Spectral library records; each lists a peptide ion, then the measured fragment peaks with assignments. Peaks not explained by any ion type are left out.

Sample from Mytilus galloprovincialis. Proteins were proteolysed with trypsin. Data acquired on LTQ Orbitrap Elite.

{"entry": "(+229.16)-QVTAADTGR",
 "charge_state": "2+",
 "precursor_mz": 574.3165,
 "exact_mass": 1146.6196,
 "data": [[112.087, 7.4, "Imm-R-NH3"], [158.092, 19.2, "y1-NH3"], [175.119, 43.3, "y1"], [215.114, 11.5, "y2-NH3"], [230.170, 80.7, "whole tag"], [232.141, 8.3, "y2"], [316.162, 10.5, "y3-NH3"], [330.234, 25.6, "a1"], [333.188, 100.0, "y3"], [358.229, 47.3, "b1"], [429.302, 6.8, "a2"], [448.215, 4.0, "y4"], [457.297, 20.3, "b2"], [519.252, 5.2, "y5"], [530.349, 27.2, "a3"], [540.335, 5.0, "b3-H2O"], [558.344, 19.8, "b3"], [590.290, 5.8, "y6"], [629.383, 36.8, "b4"], [674.312, 3.8, "y7-NH3"], [691.336, 12.9, "y7"], [700.415, 9.0, "b5"], [790.408, 17.9, "y8"], [815.447, 66.1, "b6"], [1147.633, 13.3, "precursor"]]}
P(correct): 99%

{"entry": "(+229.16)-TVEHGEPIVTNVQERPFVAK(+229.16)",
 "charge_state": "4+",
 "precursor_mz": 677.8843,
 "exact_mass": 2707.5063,
 "data": [[102.054, 3.6, "Imm-E"], [110.071, 52.0, "Imm-H"], [183.149, 31.9, "internal PI-CO"], [195.088, 4.9, "internal HG"], [211.144, 14.7, "internal PI"], [216.098, 3.5, "internal TN"], [227.102, 4.9, "internal EP"], [230.170, 37.1, "whole tag"], [324.131, 4.4, "internal EHG"], [331.218, 10.5, "b1"], [376.276, 14.4, "y1"], [377.208, 3.3, "b5++"], [430.286, 15.6, "b2"], [441.729, 6.3, "b6++"], [447.312, 12.0, "y2"], [531.334, 7.0, "a3"], [546.381, 4.8, "y3"], [559.328, 100.0, "b3"], [668.393, 5.3, "a4"], [693.446, 3.4, "y4"], [696.387, 26.7, "b4"], [744.406, 3.7, "b12-H2O++"], [753.410, 16.1, "b5"], [790.502, 24.7, "y5"], [854.458, 18.0, "a6"], [882.450, 24.1, "b6"], [1058.612, 3.6, "y7-NH3"], [1186.676, 3.4, "y8-NH3"], [1517.863, 11.3, "y11"], [1616.925, 22.3, "y12"], [1730.009, 8.3, "y13"], [1827.060, 21.0, "y14"]]}
P(correct): 99%